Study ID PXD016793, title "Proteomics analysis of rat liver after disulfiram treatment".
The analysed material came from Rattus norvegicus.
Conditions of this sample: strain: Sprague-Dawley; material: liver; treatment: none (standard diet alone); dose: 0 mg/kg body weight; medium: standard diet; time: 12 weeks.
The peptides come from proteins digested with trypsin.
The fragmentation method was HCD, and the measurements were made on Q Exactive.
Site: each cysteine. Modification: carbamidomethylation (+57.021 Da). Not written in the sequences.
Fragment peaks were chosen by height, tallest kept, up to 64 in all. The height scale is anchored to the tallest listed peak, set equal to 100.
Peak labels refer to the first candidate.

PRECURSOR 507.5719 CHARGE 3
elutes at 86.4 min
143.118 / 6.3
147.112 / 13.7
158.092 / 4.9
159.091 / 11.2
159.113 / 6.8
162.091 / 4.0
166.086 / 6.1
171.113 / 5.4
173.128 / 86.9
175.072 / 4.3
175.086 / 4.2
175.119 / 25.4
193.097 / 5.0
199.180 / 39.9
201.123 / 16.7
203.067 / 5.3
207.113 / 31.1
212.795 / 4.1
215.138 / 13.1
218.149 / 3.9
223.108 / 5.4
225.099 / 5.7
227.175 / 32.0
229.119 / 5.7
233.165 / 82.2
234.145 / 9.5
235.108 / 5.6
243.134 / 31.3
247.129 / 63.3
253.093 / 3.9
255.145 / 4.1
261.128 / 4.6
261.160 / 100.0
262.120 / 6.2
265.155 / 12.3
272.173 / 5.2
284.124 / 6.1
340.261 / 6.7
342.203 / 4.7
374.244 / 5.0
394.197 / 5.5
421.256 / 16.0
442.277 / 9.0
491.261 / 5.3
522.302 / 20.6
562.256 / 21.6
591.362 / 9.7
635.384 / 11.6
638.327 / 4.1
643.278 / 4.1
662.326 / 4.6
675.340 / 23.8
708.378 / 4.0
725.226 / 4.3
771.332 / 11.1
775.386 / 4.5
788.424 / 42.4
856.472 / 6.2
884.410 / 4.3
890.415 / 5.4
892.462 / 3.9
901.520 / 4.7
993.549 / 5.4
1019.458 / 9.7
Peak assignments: 147.112 [y1], 159.091 [immonium W], 173.128 [a2], 201.123 [b2], 234.145 [y2], 491.261 [y4], 638.327 [y5], 775.386 [y6], 890.415 [y7], 1019.458 [y8]
Leading candidate: SIDSVEDHFAWSK
Confidence: 0.98
Precursor error: -0.3 ppm; Explained intensity: 18%; Protein: Peroxiredoxin-6 (Prdx6, O35244); Protein positions: 72-84; Species: Rattus norvegicus; Precursor neutral mass: 1519.694 Da; Termini: one end was not made by the enzyme